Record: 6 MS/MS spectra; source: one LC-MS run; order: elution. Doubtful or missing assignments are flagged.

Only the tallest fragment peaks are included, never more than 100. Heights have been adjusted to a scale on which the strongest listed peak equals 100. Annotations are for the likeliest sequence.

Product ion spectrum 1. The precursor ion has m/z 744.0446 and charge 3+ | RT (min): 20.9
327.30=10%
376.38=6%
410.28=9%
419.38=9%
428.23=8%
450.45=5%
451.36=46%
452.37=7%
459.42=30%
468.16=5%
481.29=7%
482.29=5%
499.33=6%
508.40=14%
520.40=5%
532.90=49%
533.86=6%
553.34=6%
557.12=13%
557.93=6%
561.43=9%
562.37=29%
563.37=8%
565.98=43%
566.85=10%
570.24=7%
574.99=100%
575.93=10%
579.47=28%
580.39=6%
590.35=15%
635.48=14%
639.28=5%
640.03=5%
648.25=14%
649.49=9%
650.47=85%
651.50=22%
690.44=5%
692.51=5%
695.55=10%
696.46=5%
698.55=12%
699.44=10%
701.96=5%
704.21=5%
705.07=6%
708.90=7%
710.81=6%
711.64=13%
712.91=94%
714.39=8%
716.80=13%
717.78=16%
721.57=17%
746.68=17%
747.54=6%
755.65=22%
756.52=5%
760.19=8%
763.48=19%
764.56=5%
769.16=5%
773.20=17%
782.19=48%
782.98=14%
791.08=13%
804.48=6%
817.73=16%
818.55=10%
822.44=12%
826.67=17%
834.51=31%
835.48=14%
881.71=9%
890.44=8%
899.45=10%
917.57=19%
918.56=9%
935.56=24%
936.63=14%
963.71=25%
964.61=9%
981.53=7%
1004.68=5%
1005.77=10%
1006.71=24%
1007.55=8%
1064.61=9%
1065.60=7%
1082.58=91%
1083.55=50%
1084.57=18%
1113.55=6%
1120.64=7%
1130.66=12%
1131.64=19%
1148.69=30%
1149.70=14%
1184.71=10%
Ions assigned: 419.38 is b1 | 451.36 is y1 | 452.37 is y1 M+1 | 520.40 is b2 | 532.90 is b7-18^2 | 561.43 is y2-18 | 562.37 is y2-17 | 563.37 is y2-17 M+1 | 565.98 is y8-18^2 | 574.99 is y8^2 | 579.47 is y2 | 580.39 is y2 M+1 | 590.35 is b8^2 | 635.48 is b3 | 648.25 is y9^2 or b9^2 | 650.47 is y3 | 651.50 is y3 M+1 | 705.07 is b10^2 | 721.57 is y4 | 755.65 is b11^2 | 763.48 is b4 | 764.56 is b4 M+1 | 782.19 is b12-18^2 | 791.08 is b12^2 | 822.44 is y5 | 826.67 is b13^2 | 834.51 is b5 | 835.48 is b5 M+1 | 890.44 is b14^2 | 917.57 is b6-18 | 935.56 is b6 | 936.63 is y6 | 1064.61 is b7-18 | 1082.58 is b7 | 1083.55 is b7 M+1 | 1131.64 is y8-17 | 1148.69 is y8 | 1149.70 is y8 M+1
First choice: (+304.21)-NTDQATM(+15.99)PDNTAAQK(+304.21) (near certain, 99%)
Calculated mass: 2229.1157 Da
Explained intensity: 59%

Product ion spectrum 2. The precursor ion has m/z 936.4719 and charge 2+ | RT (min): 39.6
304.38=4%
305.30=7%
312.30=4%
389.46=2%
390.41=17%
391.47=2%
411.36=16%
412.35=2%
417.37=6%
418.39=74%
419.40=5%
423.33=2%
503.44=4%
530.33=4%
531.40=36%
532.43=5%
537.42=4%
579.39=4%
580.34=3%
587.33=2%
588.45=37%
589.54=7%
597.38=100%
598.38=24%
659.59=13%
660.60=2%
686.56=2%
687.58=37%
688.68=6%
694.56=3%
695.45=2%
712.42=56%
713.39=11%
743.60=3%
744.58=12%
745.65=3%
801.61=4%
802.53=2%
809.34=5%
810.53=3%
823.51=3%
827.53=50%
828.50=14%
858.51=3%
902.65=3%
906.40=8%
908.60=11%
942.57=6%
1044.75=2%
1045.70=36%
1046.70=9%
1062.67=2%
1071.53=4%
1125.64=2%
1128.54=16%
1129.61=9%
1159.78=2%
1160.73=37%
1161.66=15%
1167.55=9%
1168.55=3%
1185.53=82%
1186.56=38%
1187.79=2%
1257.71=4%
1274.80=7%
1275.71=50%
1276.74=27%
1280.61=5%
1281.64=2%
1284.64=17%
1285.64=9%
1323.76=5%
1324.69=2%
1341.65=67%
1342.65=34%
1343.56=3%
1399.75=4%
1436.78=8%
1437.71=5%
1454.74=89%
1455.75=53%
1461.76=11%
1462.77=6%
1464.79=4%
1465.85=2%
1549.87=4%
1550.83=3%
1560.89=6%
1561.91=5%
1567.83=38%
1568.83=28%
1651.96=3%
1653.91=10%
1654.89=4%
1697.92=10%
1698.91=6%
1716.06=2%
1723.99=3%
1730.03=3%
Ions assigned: 312.30 is y2 | 390.41 is a1 | 411.36 is y3 | 412.35 is y3 M+1 | 418.39 is b1 | 419.40 is b1 M+1 | 503.44 is a2 | 531.40 is b2 | 532.43 is b2 M+1 | 579.39 is y5-18 | 588.45 is b3 | 589.54 is b3 M+1 | 597.38 is y5 | 598.38 is y5 M+1 | 659.59 is a4 | 687.58 is b4 | 688.68 is b4 M+1 | 712.42 is y6 | 713.39 is y6 M+1 | 744.58 is b5 | 745.65 is b5 M+1 | 801.61 is b6 | 802.53 is b6 M+1 | 809.34 is y7-18 | 810.53 is y7-18 M+1 | 827.53 is y7 | 828.50 is y7 M+1 | 902.65 is a7 | 942.57 is y8 | 1045.70 is b8 | 1046.70 is b8 M+1 | 1071.53 is y9 | 1128.54 is y10 | 1129.61 is y10 M+1 | 1160.73 is b9 | 1161.66 is b9 M+1 | 1167.55 is y11-18 | 1185.53 is y11 | 1186.56 is y11 M+1 | 1257.71 is b10-18 | 1275.71 is b10 | 1276.74 is b10 M+1 | 1284.64 is y12 | 1285.64 is y12 M+1 | 1341.65 is y13 | 1342.65 is y13 M+1 | 1436.78 is y14-18 | 1454.74 is y14 | 1455.75 is y14 M+1 | 1461.76 is b12 | 1462.77 is b12 M+1 | 1560.89 is b13 | 1561.91 is b13 M+1 | 1697.92 is b14 | 1698.91 is b14 M+1
First choice: (+304.21)-ILGVGGEDDDGEVHR (near certain, 99%)
Calculated mass: 1870.9328 Da
Explained intensity: 84%

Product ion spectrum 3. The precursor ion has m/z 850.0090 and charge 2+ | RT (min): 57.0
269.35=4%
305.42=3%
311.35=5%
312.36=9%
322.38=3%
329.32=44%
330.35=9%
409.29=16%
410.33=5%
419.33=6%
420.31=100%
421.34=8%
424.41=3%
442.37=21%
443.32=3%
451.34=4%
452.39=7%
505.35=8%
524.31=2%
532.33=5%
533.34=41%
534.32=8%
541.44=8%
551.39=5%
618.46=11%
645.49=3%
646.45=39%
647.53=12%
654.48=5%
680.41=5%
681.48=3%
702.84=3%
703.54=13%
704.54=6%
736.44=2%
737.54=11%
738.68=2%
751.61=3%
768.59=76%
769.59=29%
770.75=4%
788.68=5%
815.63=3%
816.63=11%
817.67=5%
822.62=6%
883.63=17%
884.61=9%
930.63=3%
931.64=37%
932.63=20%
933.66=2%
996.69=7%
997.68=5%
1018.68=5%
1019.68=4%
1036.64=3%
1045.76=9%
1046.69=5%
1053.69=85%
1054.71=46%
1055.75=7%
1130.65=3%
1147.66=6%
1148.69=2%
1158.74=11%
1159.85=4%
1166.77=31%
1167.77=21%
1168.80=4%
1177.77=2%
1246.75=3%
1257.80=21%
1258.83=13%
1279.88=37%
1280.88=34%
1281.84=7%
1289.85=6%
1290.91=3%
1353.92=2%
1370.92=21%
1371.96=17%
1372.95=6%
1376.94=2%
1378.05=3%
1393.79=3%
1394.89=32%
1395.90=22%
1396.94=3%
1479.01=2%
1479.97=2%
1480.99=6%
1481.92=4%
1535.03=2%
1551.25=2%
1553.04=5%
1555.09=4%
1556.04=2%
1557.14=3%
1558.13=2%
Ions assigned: 311.35 is y3-18 | 329.32 is y3 | 420.31 is b1 | 421.34 is b1 M+1 | 424.41 is y4-18 | 442.37 is y4 | 443.32 is y4 M+1 | 505.35 is a2 | 524.31 is y5-17 | 533.34 is b2 | 534.32 is b2 M+1 | 541.44 is y5 | 618.46 is a3 | 646.45 is b3 | 647.53 is b3 M+1 | 654.48 is y6 | 703.54 is b4 | 704.54 is b4 M+1 | 751.61 is y7-17 | 768.59 is y7 | 769.59 is y7 M+1 | 788.68 is a5 | 816.63 is b5 | 817.67 is b5 M+1 | 883.63 is y8 | 884.61 is y8 M+1 | 931.64 is b6 | 932.63 is b6 M+1 | 996.69 is y9 | 997.68 is y9 M+1 | 1036.64 is y10-17 | 1045.76 is b7 | 1046.69 is b7 M+1 | 1053.69 is y10 | 1054.71 is y10 M+1 | 1158.74 is b8 | 1159.85 is b8 M+1 | 1166.77 is y11 | 1167.77 is y11 M+1 | 1257.80 is b9 | 1258.83 is b9 M+1 | 1279.88 is y12 | 1280.88 is y12 M+1 | 1353.92 is b10-17 | 1370.92 is b10 | 1371.96 is b10 M+1
First choice: (+304.21)-DLIGIDNLVIPGR (near certain, 99%)
Calculated mass: 1697.9983 Da
Explained intensity: 76%

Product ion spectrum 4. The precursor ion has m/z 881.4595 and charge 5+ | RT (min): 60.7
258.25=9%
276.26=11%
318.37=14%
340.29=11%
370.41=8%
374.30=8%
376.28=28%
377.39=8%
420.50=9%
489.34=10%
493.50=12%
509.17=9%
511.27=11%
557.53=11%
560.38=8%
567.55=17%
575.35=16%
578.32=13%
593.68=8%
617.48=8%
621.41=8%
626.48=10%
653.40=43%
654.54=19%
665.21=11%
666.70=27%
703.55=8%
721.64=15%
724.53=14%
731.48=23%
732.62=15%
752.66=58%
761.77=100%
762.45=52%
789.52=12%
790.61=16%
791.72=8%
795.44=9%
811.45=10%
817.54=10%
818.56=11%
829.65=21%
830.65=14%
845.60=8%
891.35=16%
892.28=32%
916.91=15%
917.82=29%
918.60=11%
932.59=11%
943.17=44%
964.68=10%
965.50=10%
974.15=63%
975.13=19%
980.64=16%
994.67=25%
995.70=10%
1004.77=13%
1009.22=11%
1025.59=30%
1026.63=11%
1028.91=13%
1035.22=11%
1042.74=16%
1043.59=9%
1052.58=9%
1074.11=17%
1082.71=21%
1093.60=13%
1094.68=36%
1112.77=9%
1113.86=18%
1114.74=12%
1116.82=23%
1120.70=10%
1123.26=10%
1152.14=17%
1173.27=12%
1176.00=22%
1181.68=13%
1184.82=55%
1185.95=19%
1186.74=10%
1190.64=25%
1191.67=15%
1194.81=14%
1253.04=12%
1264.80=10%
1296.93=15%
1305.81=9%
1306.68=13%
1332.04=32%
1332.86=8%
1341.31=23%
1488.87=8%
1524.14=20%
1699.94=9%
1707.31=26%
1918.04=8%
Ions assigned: 258.25 is y2-18 | 276.26 is y2 | 376.28 is b1 | 377.39 is b1 M+1 | 489.34 is b2 | 617.48 is b3 | 761.77 is y13^2 | 762.45 is y21-18^3 | 817.54 is y6-17 | 829.65 is b5 | 830.65 is b5 M+1 | 943.17 is y26^3 | 1042.74 is b7 | 1043.59 is b7 M+1 | 1113.86 is b8 | 1114.74 is b8 M+1 | 1184.82 is b9 | 1185.95 is b9 M+1 | 1332.04 is b10 | 1332.86 is b10 M+1
First choice: (+304.21)-ALQDPNVAAFM(+15.99)VEPIQGEAGVIVPDPGYLTGVRELC(+57.02)TR (very likely, 90%)
Calculated mass: 4402.2608 Da
Explained intensity: 28%

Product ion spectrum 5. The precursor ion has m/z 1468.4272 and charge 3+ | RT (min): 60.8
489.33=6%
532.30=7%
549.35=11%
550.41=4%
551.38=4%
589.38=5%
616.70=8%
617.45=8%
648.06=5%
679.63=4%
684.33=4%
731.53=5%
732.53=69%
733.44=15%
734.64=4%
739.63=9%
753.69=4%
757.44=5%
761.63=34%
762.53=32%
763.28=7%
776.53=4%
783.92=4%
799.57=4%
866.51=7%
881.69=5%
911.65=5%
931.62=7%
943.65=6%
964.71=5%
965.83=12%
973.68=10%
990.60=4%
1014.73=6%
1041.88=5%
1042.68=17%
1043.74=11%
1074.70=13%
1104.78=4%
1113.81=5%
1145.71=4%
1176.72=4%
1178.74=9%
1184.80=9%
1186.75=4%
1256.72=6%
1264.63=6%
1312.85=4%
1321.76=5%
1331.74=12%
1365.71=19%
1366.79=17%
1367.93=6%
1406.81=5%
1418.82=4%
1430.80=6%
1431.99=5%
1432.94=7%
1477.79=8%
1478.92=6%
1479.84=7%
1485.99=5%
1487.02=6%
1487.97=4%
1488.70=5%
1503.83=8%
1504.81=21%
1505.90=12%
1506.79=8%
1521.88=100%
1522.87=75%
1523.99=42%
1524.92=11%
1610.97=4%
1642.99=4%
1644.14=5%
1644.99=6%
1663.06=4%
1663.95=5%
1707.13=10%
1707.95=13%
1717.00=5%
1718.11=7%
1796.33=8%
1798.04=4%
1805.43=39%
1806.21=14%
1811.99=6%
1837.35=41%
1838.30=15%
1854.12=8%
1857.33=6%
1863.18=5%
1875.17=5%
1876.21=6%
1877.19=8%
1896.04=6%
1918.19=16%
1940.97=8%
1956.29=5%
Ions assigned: 489.33 is b2 | 532.30 is y4-17 | 549.35 is y4 | 550.41 is y4 M+1 | 589.38 is a3 | 617.45 is b3 | 732.53 is b4 | 733.44 is b4 M+1 | 761.63 is y13^2 | 943.65 is b6 | 973.68 is y17^2 | 990.60 is y8 | 1042.68 is b7 | 1043.74 is b7 M+1 | 1113.81 is b8 | 1184.80 is b9 | 1186.75 is y10-18 | 1331.74 is b10 | 1406.81 is y12-18 | 1503.83 is y13-18 | 1504.81 is y13-17 | 1505.90 is y13-17 M+1 | 1521.88 is y13 | 1522.87 is y13 M+1 | 1707.13 is b13 or b30^2
First choice: (+304.21)-ALQDPNVAAFM(+15.99)VEPIQGEAGVIVPDPGYLTGVRELC(+57.02)TR (very likely, 90%)
Calculated mass: 4402.2608 Da
Explained intensity: 43%

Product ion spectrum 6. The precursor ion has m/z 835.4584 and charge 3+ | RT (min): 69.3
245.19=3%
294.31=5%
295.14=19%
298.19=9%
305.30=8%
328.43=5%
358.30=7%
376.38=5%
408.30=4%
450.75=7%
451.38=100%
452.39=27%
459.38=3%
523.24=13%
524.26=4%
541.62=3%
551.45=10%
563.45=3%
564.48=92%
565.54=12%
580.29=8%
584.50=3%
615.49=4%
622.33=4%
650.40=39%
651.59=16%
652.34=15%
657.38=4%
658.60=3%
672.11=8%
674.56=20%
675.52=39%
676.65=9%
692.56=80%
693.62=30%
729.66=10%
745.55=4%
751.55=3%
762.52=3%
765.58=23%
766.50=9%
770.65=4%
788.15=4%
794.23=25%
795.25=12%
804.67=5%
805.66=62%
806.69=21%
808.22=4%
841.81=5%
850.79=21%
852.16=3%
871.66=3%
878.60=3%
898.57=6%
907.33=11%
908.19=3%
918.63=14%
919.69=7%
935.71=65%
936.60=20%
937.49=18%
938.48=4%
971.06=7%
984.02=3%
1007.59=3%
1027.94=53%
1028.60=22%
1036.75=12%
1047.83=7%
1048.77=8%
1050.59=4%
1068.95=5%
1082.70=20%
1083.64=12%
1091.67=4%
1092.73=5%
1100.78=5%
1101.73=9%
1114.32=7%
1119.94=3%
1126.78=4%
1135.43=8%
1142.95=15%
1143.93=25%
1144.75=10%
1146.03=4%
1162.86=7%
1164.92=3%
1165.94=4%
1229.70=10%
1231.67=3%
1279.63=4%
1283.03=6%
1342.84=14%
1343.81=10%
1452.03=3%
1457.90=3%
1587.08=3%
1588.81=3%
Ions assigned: 451.38 is y1 | 452.39 is y1 M+1 | 564.48 is y2 | 565.54 is y2 M+1 | 674.56 is y3-18 or b7 | 675.52 is y3-17 | 676.65 is y3-17 M+1 | 692.56 is y3 | 693.62 is y3 M+1 | 729.66 is b14^2 | 794.23 is b15^2 or y11-18^2 | 907.33 is b17^2 or y13-18^2 | 918.63 is y5 | 919.69 is y5 M+1 | 935.71 is y14-18^2 | 1027.94 is b19^2 | 1047.83 is y6 | 1082.70 is b11-18 | 1083.64 is b11-18 M+1 | 1457.90 is b14
First choice: (+42.01)-MITSAAGIISLLDEEEPQLK(+304.21) (toss-up, 50%); or (+304.21)-AFEEQERFIRQSDLK(+304.21) (long shot, 15%)
More than one peptide fits the precursor and some of the fragments.

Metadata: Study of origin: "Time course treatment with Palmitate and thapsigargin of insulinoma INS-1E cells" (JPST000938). Material from Rattus rattus was analysed. Digest: trypsin. MS2 spectra: CID, acquired on LTQ Orbitrap Velos. Fragments were measured at unit resolution, so match them within 0.5 m/z.